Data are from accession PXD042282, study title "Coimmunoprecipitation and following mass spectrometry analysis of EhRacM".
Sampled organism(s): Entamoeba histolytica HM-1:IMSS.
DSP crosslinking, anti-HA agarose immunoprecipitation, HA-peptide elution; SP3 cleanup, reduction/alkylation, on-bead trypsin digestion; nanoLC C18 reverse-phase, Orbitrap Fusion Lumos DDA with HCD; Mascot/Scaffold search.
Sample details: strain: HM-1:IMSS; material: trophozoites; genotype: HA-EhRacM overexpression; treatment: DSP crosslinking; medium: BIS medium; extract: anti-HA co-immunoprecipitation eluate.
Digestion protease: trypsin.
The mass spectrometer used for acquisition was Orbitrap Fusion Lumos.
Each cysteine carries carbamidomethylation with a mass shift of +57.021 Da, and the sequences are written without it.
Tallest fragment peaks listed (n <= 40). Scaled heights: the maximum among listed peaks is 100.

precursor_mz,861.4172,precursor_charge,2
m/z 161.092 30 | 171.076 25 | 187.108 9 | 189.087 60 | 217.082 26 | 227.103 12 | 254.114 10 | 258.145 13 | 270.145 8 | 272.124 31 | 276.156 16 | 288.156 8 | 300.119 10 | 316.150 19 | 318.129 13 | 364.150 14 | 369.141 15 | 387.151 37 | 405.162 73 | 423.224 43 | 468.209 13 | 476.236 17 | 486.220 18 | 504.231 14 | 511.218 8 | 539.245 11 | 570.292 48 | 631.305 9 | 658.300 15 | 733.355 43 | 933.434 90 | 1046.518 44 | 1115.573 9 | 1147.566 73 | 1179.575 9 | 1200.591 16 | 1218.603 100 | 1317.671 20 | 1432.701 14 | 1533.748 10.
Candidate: STTDVATIAEYFFEK
Match confidence: near certain
Also possible: none
Monoisotopic mass: 1720.8196 Da
Mass error: +0.2 ppm
Matched intensity: 89%
Precursor neutral mass: 1720.820 Da
Order not shown by the fragments: S1-T2, A9-E10, E14-K15
Interpreted peaks:
a2	161.09
b2-H2O	171.08
b2	189.09
int TD	217.08
y2-H2O	258.15
b3-H2O	272.12
y2	276.16
int TTD-H2O	300.12
int TDV	316.15
int TTD	318.13
int AEY	364.15
b4-H2O	387.15
b4	405.16
y3	423.22
a5	476.24
b5-H2O	486.22
b5	504.23
int AEYF	511.22
y4	570.29
b7-H2O	658.30
y5	733.36
y7	933.43
y8	1046.52
y9	1147.57
y10-H2O	1200.59
y10	1218.60
y11	1317.67
y12	1432.70
y13	1533.75